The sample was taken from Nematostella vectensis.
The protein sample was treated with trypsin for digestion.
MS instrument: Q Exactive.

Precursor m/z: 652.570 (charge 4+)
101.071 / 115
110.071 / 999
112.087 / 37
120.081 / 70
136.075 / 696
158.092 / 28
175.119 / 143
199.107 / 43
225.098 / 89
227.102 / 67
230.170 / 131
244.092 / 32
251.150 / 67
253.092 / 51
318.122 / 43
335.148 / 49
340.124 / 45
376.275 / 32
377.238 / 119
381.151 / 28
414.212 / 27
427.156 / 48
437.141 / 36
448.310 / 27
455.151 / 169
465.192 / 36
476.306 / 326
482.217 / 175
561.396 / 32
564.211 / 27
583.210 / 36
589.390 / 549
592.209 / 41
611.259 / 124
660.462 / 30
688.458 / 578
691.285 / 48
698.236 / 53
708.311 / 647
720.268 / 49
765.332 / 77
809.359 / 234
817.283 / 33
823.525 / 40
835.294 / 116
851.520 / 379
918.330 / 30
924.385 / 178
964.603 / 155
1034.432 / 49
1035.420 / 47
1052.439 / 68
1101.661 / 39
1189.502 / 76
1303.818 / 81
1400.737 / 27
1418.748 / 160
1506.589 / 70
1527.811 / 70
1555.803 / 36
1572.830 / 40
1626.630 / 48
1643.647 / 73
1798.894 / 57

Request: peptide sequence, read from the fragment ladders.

Since the precursor at m/z 652.570 has charge 4+, its neutral mass is 2606.251 Da.

y ions, from the C-terminus, starting at water plus a proton (19.018):
y1 175.119: +156.101 = R
y2 335.148: +160.029 = C(+57.02)
y3 482.217: +147.069 = F
y4 611.259: +129.042 = E
y5 708.311: +97.052 = P
y6 809.359: +101.048 = T
y7 924.385: +115.026 = D
y8 1052.439: +128.054 = Q
y9 1189.502: +137.063 = H
y 1506.589: +317.087 = an unread stretch
y 1643.647: +137.058 = H
Subtract the last y ion from the whole peptide (MH+): 963.61 = an unread stretch

b series | from N-terminus | start H+ (1.007):
b1 377.238: +376.231 = F with the terminal +229.16
b2 476.306: +99.068 = V
b3 589.390: +113.084 = L/I
b4 688.458: +99.068 = V
b5 851.520: +163.062 = Y
b6 964.603: +113.083 = L/I
b7 1101.661: +137.058 = H
b 1418.748: +317.087 = an unread stretch
b 1555.803: +137.055 = H
b 1798.894: +243.091 = a gap consistent with D + Q, or E + N, or G + W

Sequence with mass gaps: [TMT6plex]-FVLVYLH[317.087 Da]HQDTPEFC[Carbamidomethyl]R. I and L are not distinguished.

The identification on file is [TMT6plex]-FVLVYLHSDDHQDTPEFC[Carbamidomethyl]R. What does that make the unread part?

317.087 = SDD (calculated 317.086)
Peptide mass: 2606.243 Da (calculated).

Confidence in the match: 99%
Explained peaks: 110.071 = immonium H, 136.075 = immonium Y, 708.311 = y5, 688.458 = b4, 589.390 = b3, 851.520 = b5, 476.306 = b2, 809.359 = y6, 924.385 = y7, 482.217 = y3, 455.151 = internal HSDD, 1418.748 = b10, 964.603 = b6, 175.119 = y1, 230.170 = intact tag, 611.259 = y4, 377.238 = b1, 101.071 = immonium Q, 225.098 = internal HS, 1189.502 = y9, 1643.647 = y13, 1527.811 = a11, 1506.589 = y12, 120.081 = immonium F, 1052.439 = y8, 227.102 = internal PE, 251.150 = internal LH, 1798.894 = b13, 253.092 = internal DH, 335.148 = y2, 1034.432 = y8-H2O, 1626.630 = y13-NH3, 691.285 = y5-NH3, 1035.420 = y8-NH3, 340.124 = internal HSD, 199.107 = internal TP, 318.122 = y2-NH3, 823.525 = a5, 1101.661 = b7, 112.087 = immonium R-NH3, 465.192 = y3-NH3, 1555.803 = b11, 244.092 = internal QD, 561.396 = a3, 660.462 = a4, 158.092 = y1-NH3, 381.151 = internal DHQ, 1400.737 = b10-H2O, 414.212 = internal YLH, 448.310 = a2